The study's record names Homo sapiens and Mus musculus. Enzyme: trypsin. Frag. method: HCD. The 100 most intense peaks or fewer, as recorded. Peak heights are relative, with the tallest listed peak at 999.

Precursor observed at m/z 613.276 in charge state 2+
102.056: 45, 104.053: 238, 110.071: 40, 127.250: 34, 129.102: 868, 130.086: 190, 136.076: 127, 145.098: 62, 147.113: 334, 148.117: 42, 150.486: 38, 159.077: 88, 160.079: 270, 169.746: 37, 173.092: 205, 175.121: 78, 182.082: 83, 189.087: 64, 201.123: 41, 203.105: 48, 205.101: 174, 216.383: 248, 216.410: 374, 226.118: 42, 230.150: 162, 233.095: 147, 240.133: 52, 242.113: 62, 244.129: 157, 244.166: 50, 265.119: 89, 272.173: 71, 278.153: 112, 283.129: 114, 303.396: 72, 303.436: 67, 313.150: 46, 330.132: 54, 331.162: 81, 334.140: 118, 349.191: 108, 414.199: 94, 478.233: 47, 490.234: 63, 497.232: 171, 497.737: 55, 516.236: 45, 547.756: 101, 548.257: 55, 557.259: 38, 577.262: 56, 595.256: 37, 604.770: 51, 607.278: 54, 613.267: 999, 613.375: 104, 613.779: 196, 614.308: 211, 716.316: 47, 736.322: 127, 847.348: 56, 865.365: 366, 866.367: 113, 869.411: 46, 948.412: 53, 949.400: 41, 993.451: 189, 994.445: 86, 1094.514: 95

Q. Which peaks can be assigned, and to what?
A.
  147.113 y1
  278.153 y2
  349.191 y3
  478.233 y4
  607.278 y5
  736.322 y6
  865.365 y7
  993.451 y8
  497.232 y8^2
  1094.514 y9
  547.756 y9^2
  233.095 b2
  490.234 b4
  948.412 b8
  129.102 y1-H2O
  130.086 y1-NH3
  847.348 y7-H2O
  205.101 a2
  604.770 p-NH3^2
  330.132 internal-EEA
  102.056 imm E
  104.053 imm M
  148.117 y1+i
  497.737 y8^2+i
  548.257 y9^2+i
  866.367 y7+i

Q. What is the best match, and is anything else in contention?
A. MTKEEEEAMK
Posterior probability: 99%

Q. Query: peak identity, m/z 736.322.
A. The peak at m/z 736.322 is y6: the last 6 residues (EEEAMK), charge 1+.

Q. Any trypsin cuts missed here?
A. Missed cleavage count: 1; located after K3.